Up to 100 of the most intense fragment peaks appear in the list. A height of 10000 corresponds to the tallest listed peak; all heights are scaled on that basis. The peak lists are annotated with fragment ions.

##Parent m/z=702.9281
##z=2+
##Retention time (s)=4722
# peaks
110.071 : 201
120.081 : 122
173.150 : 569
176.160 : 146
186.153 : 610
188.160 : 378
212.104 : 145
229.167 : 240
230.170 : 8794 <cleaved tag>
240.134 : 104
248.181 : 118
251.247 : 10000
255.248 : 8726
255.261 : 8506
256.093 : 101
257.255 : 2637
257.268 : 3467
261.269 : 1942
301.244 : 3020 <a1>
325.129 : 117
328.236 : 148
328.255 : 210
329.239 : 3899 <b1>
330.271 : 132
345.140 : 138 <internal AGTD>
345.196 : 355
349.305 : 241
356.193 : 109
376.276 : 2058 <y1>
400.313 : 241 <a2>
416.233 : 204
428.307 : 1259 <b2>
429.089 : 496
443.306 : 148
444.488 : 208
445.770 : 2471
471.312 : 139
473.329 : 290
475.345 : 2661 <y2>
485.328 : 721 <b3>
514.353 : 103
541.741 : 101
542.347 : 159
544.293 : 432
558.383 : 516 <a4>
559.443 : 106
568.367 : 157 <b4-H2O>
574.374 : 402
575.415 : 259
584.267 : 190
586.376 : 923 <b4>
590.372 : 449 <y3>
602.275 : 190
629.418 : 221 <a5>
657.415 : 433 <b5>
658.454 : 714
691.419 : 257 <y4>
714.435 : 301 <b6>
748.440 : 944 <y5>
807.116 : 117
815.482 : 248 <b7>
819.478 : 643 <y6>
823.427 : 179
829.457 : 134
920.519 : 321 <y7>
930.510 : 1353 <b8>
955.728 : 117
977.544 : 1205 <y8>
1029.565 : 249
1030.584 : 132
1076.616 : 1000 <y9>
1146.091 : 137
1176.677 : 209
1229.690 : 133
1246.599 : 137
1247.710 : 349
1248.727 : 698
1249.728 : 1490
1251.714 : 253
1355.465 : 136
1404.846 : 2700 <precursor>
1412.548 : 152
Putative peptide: [TMT6plex]-VVGTAGTDVK[TMT6plex] (confident)
PTMs: a TMT 6/10/11-plex tag on the N-terminus and a TMT 6/10/11-plex tag on K10; Formula: C56[13C]8H111N13[15N]2O19; Monoisotopic mass: 1403.8390 Da; Cleavages seen: 9 of 9; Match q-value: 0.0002; Protein: Prostaglandin reductase 1 (A0A3Q2D1W3); Location: 170-179; Observed mass: 1403.842 Da; Stretches of unproven order: none

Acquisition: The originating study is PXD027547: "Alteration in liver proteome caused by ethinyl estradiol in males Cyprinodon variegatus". The sample material stems from Cyprinodon variegatus. Conditions of this sample: run type: fraction series; material: liver; sex: male; TMT mix: 5 ethinyl estradiol 100 ng/L pools and 5 solvent control (DMSO) pools; time: 7 days exposure. The proteins had been digested by trypsin. The experiment used LTQ Orbitrap Elite as its mass spectrometer.